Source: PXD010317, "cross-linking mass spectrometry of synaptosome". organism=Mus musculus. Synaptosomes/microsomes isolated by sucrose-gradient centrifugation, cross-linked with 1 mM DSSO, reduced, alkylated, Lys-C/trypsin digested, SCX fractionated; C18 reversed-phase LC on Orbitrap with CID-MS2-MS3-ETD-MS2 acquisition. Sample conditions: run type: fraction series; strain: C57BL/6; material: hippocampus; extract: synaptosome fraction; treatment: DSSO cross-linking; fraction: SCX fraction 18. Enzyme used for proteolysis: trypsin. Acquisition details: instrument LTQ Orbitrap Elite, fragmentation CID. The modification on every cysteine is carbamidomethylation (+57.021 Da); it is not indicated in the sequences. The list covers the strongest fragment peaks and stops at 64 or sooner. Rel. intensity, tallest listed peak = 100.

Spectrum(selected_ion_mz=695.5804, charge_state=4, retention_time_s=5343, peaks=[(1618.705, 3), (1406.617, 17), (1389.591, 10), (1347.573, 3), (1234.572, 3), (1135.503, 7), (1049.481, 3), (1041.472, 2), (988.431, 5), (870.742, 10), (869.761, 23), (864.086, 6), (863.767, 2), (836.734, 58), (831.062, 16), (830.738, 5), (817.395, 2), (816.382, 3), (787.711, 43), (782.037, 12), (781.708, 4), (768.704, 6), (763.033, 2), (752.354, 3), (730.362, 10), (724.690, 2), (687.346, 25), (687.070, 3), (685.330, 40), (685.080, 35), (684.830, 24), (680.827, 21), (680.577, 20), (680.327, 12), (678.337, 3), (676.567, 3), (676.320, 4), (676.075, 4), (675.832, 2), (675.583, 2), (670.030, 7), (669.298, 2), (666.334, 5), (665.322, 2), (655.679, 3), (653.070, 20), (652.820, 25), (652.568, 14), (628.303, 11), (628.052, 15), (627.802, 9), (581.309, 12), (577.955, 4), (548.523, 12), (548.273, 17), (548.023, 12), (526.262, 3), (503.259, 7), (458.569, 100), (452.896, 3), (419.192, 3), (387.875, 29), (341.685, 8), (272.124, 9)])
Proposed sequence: [Carbamyl]-EVFGDTLNESRDPDRPPERYTSR
Chance of being right: 0.80
Neutral mass: 2778.292 Da
Interpreted peaks: b2+ at 272.124, y5++ at 341.685, y9+++ at 387.875, b3+ at 419.192, y11+++ at 458.569, y8++ at 503.259, y4+ at 526.262, y14+++ at 577.955, y9++ at 581.309, y21++++ at 627.802, y21++++ isotope at 628.052, y21++++ 2nd isotope at 628.303, y22++++ at 652.568, y22++++ isotope at 652.820, y22++++ 2nd isotope at 653.070, y11-H2O++ at 678.337, y11++ at 687.346, y18+++ at 730.362, y19+++ at 768.704, y20+++ at 787.711, y21+++ at 836.734, y22+++ at 869.761, b18++ at 1049.481, b12-NH3+ at 1389.591, b12+ at 1406.617, b14+ at 1618.705